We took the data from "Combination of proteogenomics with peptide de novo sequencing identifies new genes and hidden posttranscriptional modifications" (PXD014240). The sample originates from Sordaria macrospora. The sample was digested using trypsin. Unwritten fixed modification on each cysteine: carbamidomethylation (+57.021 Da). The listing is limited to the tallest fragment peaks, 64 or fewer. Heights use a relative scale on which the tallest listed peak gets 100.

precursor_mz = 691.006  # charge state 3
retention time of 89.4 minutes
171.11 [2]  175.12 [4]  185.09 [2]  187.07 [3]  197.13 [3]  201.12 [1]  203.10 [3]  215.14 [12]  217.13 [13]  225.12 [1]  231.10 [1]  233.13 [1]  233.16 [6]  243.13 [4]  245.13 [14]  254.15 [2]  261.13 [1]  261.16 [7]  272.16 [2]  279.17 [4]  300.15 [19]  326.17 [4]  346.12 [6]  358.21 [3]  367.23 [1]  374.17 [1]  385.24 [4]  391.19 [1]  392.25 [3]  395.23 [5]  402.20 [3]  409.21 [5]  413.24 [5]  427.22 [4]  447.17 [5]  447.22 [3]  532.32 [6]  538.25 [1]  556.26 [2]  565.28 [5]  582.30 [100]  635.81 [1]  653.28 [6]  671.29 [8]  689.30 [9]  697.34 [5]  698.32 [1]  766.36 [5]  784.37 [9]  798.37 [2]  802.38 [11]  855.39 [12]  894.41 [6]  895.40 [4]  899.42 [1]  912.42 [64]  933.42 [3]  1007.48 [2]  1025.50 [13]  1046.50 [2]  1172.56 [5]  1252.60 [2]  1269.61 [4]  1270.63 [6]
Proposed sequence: ELTTEDIPFIGGTDPYFR - 0.99
Chemical formula: C95H139N21O31
Theoretical neutral mass: 2069.9946 Da
Matched intensity: 79%
Bonds covered: 11 of 17
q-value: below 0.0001
From protein: 4-nitrophenylphosphatase (SMACR_08108, A0A8S8Z9H0)
Observed mass: 2069.996 Da
Order taken from the database: E1-L2, T3-D6, P15-F17
Fragment ions:
171.11 [2] [int. IG]  175.12 [4] [y1]  185.09 [2] [int. TT-H2O]  187.07 [3] [?]  197.13 [3] [?]  201.12 [1] [?]  203.10 [3] [int. TT]  215.14 [12] [a2]  217.13 [13] [int. PF-CO]  225.12 [1] [b2-H2O]  231.10 [1] [int. TE]  233.13 [1] [?]  233.16 [6] [int. FI-CO]  243.13 [4] [b2]  245.13 [14] [int. PF]  254.15 [2] [?]  261.13 [1] [?]  261.16 [7] [int. FI]  272.16 [2] [?]  279.17 [4] [?]  300.15 [19] [?]  326.17 [4] [b3-H2O]  346.12 [6] [int. TED]  358.21 [3] [int. IPF]  367.23 [1] [?]  374.17 [1] [?]  385.24 [4] [?]  391.19 [1] [?]  392.25 [3] [?]  395.23 [5] [?]  402.20 [3] [?]  409.21 [5] [?]  413.24 [5] [?]  427.22 [4] [b4-H2O]  447.17 [5] [int. TTED]  447.22 [3] [?]  532.32 [6] [?]  538.25 [1] [?]  556.26 [2] [b5-H2O]  565.28 [5] [y4-NH3]  582.30 [100] [y4]  635.81 [1] [?]  653.28 [6] [?]  671.29 [8] [b6-H2O]  689.30 [9] [b6]  697.34 [5] [y5]  698.32 [1] [?]  766.36 [5] [?]  784.37 [9] [b7-H2O]  798.37 [2] [y6]  802.38 [11] [b7]  855.39 [12] [y7]  894.41 [6] [y8-H2O]  895.40 [4] [y8-NH3]  899.42 [1] [b8]  912.42 [64] [y8]  933.42 [3] [?]  1007.48 [2] [y9-H2O]  1025.50 [13] [y9]  1046.50 [2] [b9]  1172.56 [5] [y10]  1252.60 [2] [y11-NH3]  1269.61 [4] [y11]  1270.63 [6] [?]